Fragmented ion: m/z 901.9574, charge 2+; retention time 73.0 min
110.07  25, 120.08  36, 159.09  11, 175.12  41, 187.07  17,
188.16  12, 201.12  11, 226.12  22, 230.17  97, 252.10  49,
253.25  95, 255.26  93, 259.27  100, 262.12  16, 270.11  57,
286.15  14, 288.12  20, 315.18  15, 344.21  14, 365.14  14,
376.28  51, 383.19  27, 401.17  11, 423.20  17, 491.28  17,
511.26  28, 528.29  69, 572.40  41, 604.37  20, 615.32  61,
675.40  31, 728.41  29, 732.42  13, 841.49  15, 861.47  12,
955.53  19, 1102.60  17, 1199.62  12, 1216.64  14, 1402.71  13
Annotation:
y1 +R 175.12
y4 +PQQ 528.29
y5 +S 615.32
y6 +L 728.41
y7 +L 841.49
y8 +N 955.53
y9 +F 1102.60
y10 +N 1216.64
y12 +GE 1402.71
b3 +[Acetyl]-ASS 288.12
y2-17 286.15
y4-17 511.26
y10-17 1199.62
b3-18 270.11
b4-18 383.19
immonium F 120.08
Candidates, best first:
#1 [Acetyl]-ASSLGENFNLLSPQQR (99%)
PTMs: acetylation on the N-terminus
Formula: C77H123N23O27
Monoisotopic mass: 1801.8959 Da
Share of listed intensity explained: 37%
Bond coverage: 10 of 15
Observed mass: 1801.900 Da
Stretches of unproven order: A1-S3, G5-E6, P13-Q15

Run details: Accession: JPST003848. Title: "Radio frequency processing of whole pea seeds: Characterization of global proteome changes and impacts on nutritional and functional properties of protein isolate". This sample is of Lathyrus oleraceus subsp. oleraceus origin. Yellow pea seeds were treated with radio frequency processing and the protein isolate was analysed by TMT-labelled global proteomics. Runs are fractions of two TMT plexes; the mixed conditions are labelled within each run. Recorded for this sample: material: seed protein isolate. Enzymatic digestion was performed using trypsin. Spectra were acquired on Q Exactive.